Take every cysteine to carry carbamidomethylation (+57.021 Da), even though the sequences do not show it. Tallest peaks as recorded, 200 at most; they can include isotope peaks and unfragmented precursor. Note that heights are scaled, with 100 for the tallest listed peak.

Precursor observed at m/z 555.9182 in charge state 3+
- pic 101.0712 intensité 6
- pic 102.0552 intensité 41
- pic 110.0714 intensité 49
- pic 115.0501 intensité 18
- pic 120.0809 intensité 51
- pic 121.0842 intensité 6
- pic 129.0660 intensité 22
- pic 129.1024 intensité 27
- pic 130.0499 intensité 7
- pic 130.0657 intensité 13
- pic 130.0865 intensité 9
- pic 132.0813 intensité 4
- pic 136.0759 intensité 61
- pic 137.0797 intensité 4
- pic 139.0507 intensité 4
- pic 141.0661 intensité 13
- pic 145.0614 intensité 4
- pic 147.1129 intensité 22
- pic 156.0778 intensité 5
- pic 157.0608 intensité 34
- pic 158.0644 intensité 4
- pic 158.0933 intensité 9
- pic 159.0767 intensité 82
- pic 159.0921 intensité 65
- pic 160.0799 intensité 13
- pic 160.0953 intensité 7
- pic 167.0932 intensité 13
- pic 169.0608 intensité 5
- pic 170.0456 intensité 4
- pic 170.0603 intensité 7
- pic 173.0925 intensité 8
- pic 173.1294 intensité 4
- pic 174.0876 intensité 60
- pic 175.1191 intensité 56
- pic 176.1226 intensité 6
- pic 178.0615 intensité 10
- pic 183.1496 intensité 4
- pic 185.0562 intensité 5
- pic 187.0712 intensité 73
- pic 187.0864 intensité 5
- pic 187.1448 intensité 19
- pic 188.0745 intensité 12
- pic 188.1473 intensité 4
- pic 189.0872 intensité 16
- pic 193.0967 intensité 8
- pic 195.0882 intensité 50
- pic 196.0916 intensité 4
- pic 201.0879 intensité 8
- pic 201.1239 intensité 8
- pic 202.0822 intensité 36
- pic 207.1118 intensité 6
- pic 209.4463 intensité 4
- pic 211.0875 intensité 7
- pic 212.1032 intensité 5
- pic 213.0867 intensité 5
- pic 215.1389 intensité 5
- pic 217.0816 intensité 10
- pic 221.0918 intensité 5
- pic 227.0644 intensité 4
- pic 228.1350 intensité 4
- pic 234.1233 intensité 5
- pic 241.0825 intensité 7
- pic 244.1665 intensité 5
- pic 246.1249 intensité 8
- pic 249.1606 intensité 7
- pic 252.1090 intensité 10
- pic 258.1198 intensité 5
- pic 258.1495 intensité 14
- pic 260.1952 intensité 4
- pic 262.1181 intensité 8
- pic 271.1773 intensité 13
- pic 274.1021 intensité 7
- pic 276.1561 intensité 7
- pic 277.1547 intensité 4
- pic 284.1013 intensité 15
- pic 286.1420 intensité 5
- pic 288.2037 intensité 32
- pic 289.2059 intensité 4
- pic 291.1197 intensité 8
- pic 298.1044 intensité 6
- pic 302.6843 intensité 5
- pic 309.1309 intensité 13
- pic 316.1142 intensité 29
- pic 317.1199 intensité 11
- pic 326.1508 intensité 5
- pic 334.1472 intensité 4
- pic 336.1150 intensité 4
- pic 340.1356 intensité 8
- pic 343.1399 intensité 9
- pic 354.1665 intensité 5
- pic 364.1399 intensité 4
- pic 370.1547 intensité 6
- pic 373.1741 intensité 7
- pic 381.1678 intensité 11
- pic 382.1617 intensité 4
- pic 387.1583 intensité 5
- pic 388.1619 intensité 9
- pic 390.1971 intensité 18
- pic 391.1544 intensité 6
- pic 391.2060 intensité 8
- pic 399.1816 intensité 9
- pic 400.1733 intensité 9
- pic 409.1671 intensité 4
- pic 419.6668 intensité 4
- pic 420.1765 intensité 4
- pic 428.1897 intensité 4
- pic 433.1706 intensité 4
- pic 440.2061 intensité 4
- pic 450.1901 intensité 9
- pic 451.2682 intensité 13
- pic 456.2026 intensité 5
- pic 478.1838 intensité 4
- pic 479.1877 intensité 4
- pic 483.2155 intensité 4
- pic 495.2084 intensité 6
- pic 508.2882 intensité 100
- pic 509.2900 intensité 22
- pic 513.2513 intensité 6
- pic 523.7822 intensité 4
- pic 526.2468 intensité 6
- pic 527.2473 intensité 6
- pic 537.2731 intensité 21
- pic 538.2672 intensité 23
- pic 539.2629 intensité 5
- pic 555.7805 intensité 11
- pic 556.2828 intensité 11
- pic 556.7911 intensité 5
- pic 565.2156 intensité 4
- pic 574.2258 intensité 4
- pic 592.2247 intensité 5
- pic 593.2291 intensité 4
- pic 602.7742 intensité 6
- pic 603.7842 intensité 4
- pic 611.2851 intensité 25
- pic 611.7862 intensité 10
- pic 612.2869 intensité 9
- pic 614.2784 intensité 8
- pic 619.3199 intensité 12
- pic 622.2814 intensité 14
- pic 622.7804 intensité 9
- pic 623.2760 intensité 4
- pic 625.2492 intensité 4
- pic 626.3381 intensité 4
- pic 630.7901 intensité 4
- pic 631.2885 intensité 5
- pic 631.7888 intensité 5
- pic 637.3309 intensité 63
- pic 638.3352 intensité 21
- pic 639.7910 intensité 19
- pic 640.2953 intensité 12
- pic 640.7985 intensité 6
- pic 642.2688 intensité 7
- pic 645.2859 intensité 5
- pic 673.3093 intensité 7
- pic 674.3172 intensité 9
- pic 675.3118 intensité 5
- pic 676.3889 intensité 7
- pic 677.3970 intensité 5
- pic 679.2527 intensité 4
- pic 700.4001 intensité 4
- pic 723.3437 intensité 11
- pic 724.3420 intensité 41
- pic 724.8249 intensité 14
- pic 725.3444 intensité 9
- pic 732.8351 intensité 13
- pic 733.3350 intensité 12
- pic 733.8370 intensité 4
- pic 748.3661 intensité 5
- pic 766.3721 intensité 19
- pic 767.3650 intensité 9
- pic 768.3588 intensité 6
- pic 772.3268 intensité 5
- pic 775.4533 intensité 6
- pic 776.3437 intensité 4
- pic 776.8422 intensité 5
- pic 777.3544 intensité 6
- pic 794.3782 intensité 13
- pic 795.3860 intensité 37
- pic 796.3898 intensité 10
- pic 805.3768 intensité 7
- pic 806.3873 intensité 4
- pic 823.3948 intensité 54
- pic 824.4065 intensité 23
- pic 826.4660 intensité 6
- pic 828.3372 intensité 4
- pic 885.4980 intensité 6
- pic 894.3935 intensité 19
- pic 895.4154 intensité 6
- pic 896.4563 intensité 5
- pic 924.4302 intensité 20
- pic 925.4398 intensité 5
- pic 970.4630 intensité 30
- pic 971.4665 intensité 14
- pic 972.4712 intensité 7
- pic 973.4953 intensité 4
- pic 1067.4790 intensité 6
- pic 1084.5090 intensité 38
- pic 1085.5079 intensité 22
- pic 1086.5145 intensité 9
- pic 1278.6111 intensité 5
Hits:
1) NSWGHNFGEEGYIR [99%]
Formula: C74H100N22O23
Theoretical neutral mass: 1664.7332 Da
Error: -0.2 ppm
Intensity explained: 59%
Bonds covered: 12 of 13
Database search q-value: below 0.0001
Protein match: Cathepsin S (CTSS, P25774)
Location: 298-311
Precursor neutral mass: 1664.733 Da
Residues whose order the peaks leave open: N1-S2
Labelled peaks:
| m/z | ion |
|---|---|
| 175.1191 | y1 |
| 288.2037 | y2 |
| 451.2682 | y3 |
| 508.2882 | y4 |
| 637.3309 | y5 |
| 766.3721 | y6 |
| 823.3948 | y7 |
| 970.4630 | y8 |
| 1084.5090 | y9 |
| 611.2851 | y10^2 |
| 639.7910 | y11^2 |
| 732.8351 | y12^2 |
| 202.0822 | b2 |
| 388.1619 | b3 |
| 158.0933 | y1-NH3 |
| 271.1773 | y2-NH3 |
| 619.3199 | y5-H2O |
| 748.3661 | y6-H2O |
| 805.3768 | y7-H2O |
| 1067.4790 | y9-NH3 |
| 602.7742 | y10-NH3^2 |
| 630.7901 | y11-H2O^2 |
| 631.2885 | y11-NH3^2 |
| 185.0562 | b2-NH3 |
| 370.1547 | b3-H2O |
| 565.2156 | b5-NH3 |
| 679.2527 | b6-NH3 |
| 340.1356 | b6-NH3^2 |
| 174.0876 | a2 |
| 159.0767 | internal GE-CO |
| 167.0932 | internal GH-CO |
| 169.0608 | internal GE-H2O |
| 187.0712 | internal GE |
| 193.0967 | internal GY-CO |
| 195.0882 | internal GH |
| 221.0918 | internal GY |
| 234.1233 | internal NF-CO |
| 249.1606 | internal YI-CO |
| 252.1090 | internal HN |
| 262.1181 | internal NF |
| 277.1547 | internal YI |
| 298.1044 | internal GEE-H2O |
| 309.1309 | internal GHN |
| 316.1142 | internal GEE |
| 381.1678 | internal WGH |
| 456.2026 | internal GHNF |
| 495.2084 | internal WGHN |
| 102.0552 | Imm-E |
| 110.0714 | Imm-H |
| 120.0809 | Imm-F |
| 136.0759 | Imm-Y |
| 159.0921 | Imm-W |
| 121.0842 | Imm-F+i |
| 137.0797 | Imm-Y+i |
| 160.0799 | internal GE-CO+i |
| 160.0953 | Imm-W+i |
| 176.1226 | y1+i |
| 188.0745 | internal GE+i |
| 196.0916 | internal GH+i |
| 289.2059 | y2+i |
| 317.1199 | internal GEE+i |
| 509.2900 | y4+i |
| 611.7862 | y10^2+i |
| 612.2869 | y10^2+2i |
| 631.7888 | y11-NH3^2+i |
| 638.3352 | y5+i |
| 640.2953 | y11^2+i |
| 640.7985 | y11^2+2i |
| 733.3350 | y12^2+i |
| 733.8370 | y12^2+2i |
| 806.3873 | y7-H2O+i |
| 971.4665 | y8+i |
| 972.4712 | y8+2i |
| 1085.5079 | y9+i |
| 1086.5145 | y9+2i |

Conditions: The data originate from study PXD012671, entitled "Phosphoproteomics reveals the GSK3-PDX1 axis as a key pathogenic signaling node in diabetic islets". Organisms in this study: Homo sapiens and Mus musculus. Recorded for this sample: material: pancreatic islets. The proteins underwent trypsin digestion. Acquisition details: instrument Q Exactive, fragmentation HCD.